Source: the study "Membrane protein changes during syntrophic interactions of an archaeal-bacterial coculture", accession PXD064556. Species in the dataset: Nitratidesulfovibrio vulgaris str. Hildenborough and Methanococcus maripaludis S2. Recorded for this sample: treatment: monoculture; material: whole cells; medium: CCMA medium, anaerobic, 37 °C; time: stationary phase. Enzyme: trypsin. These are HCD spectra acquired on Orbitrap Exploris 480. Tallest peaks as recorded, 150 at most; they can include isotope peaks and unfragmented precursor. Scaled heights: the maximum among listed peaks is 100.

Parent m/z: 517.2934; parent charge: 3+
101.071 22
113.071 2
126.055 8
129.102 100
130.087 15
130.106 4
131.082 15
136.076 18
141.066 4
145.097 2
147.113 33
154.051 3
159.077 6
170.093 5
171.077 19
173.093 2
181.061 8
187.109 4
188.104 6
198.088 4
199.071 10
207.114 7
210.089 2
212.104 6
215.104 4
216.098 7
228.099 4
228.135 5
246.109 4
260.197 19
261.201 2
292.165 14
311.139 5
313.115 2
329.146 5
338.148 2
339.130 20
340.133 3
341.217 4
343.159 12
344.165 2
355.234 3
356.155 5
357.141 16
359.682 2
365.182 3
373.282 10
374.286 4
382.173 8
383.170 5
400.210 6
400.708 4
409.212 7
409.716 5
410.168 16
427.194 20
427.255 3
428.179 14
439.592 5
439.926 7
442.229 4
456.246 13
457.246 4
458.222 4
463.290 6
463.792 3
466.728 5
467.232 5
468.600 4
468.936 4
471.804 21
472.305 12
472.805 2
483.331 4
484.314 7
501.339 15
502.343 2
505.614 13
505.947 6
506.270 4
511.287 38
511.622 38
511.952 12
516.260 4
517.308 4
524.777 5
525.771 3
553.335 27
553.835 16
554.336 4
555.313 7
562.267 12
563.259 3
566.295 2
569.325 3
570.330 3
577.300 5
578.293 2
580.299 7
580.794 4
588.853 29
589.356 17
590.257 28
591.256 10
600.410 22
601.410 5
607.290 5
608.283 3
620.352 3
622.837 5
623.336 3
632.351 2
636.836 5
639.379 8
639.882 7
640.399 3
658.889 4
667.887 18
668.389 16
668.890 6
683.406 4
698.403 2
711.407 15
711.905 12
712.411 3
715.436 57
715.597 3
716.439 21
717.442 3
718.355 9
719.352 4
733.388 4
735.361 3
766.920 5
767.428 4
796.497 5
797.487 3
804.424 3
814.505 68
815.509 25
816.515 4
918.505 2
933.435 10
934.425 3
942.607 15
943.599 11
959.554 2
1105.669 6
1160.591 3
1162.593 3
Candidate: QSGTAYKVDVQLLK
Estimated probability: 99%
PTMs: none
Share of listed intensity explained: 76%
Bond coverage: 13 of 13
Organism: Methanococcus maripaludis
Neutral mass: 1548.858 Da
Assignments: 101.071 a(1), 129.102 y(1)-H2O, 130.087 y(1)-NH3, 130.106 y(1)-H2O 13C, 131.082 internal GT-CO, 136.076 immonium Y, 141.066 internal GT-H2O, 145.097 internal TA-CO, 147.113 y(1), 159.077 internal GT, 173.093 internal TA, 187.109 internal VD-CO, 188.104 a(2), 198.088 b(2)-H2O, 199.071 b(2)-NH3, 215.104 internal VD, 216.098 b(2), 228.099 internal SGT-H2O, 228.135 internal VQ, 246.109 internal SGT, 260.197 y(2), 261.201 y(2) 13C, 292.165 internal YK, 341.217 internal VQL, 355.234 internal QLL, 356.155 b(4)-H2O, 357.141 b(4)-NH3, 359.682 b(7)-H2O++, 373.282 y(3), 374.286 y(3) 13C, 409.212 b(8)-H2O++, 409.716 b(8)-H2O++ 13C, 427.194 b(5)-H2O, 428.179 b(5)-NH3, 442.229 internal VDVQ, 456.246 internal DVQL, 457.246 internal DVQL 13C, 463.290 y(8)-NH3++, 463.792 y(8)-NH3++ 13C, 466.728 b(9)-H2O++, 467.232 b(9)-H2O++ 13C, 471.804 y(8)++, 472.305 y(8)++ 13C, 472.805 y(8)++ 13C2, 483.331 y(4)-H2O, 484.314 y(4)-NH3, 501.339 y(4), 502.343 y(4) 13C, 511.287 p-H2O+++, 511.622 p-H2O+++ 13C, 511.952 p-H2O+++ 13C2, 553.335 y(9)++, 553.835 y(9)++ 13C, 554.336 y(9)++ 13C2, 588.853 y(10)++, 589.356 y(10)++ 13C, 590.257 b(6)-H2O, 591.256 b(6)-H2O 13C, 600.410 y(5), 601.410 y(5) 13C, 636.836 b(12)-H2O++, 639.379 y(11)++, 639.882 y(11)++ 13C, 658.889 y(12)-H2O++, 667.887 y(12)++, 668.389 y(12)++ 13C, 668.890 y(12)++ 13C2, 698.403 y(6)-NH3, 711.407 y(13)++, 711.905 y(13)++ 13C, 712.411 y(13)++ 13C2, 715.436 y(6), 716.439 y(6) 13C, 717.442 y(6) 13C2, 718.355 b(7)-H2O, 719.352 b(7)-H2O 13C, 796.497 y(7)-H2O, 814.505 y(7), 815.509 y(7) 13C, 816.515 y(7) 13C2, 933.435 b(9)-NH3, 942.607 y(8), 1105.669 y(9)